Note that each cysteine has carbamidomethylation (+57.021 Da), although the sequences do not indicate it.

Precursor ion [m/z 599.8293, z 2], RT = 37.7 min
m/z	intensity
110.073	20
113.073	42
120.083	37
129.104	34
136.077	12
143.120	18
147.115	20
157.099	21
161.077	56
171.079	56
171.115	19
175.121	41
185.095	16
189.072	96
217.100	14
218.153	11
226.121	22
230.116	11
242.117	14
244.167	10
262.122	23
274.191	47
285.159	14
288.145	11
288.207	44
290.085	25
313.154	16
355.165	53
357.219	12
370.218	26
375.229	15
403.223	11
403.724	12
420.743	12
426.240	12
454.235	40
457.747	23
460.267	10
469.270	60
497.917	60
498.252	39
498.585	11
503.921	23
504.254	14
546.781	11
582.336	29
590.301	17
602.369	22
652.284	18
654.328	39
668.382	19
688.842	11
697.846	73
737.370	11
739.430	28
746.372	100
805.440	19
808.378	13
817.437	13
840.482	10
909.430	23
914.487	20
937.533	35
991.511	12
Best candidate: FNPTHSINIR
Confidence: 99%
Mods: none
Molecular formula: C53H83N17O15
Calculated mass: 1197.6255 Da
Backbone bonds with an ion: 6 of 9
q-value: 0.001
Source protein: 1,2-diacylglycerol 3-glucosyltransferase (CKN69_08015, A0A7Z8CY99)
Neutral mass: 1197.644 Da
Peak labels: 469.270: y8^2 | 288.207: y2 | 175.121: y1 | 120.083: immonium F | 937.533: y8 | 739.430: y6 | 370.218: y6^2 | 262.122: b2 | 602.369: y5 | 110.073: immonium H | 313.154: NPT internal | 504.254: b9-NH3^2 | 420.743: y7^2 | 840.482: y7 | 460.267: y8-H2O^2

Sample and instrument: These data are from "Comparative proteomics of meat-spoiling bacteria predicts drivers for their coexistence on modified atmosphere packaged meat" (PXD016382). Recorded for this sample: material: bacterial cells; medium: meat simulation medium; time: exponential growth phase. The peptides come from proteins digested with trypsin. Run on Q Exactive HF-X, fragmented with HCD.